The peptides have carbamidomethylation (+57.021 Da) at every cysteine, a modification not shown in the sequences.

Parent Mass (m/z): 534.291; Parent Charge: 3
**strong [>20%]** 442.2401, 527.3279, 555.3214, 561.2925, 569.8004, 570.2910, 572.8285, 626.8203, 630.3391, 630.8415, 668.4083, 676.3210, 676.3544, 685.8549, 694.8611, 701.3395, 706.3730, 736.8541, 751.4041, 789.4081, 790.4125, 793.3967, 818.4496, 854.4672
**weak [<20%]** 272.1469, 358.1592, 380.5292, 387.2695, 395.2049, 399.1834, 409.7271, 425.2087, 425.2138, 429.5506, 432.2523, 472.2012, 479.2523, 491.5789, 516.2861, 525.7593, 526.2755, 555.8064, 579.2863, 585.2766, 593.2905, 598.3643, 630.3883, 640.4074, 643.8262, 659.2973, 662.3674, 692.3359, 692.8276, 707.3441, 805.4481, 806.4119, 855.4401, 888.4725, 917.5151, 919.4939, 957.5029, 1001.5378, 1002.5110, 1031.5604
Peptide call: VLEDLNVGMKDVIR (90%)
Mods: none; Molecular formula: C69H121N19O22S; Share of listed intensity explained: 31%; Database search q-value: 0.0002
Peak identities: 358.1592: int. LED | 387.2695: y3 | 409.7271: y7^2 | 472.2012: int. EDLN | 516.2861: y9^2 | 572.8285: y10^2 | 630.3391: y11^2 | 630.3883: y5 | 630.8415: y11^2 isotope | 685.8549: y12-H2O^2 | 694.8611: y12^2 | 751.4041: y13^2 | 818.4496: y7 | 917.5151: y8 | 1031.5604: y9

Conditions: Sample origin: Flavobacterium sp. F52. The sample: material: whole cells; medium: minimal A medium with glucose. The enzyme used for digestion was trypsin. MS used: Orbitrap Fusion.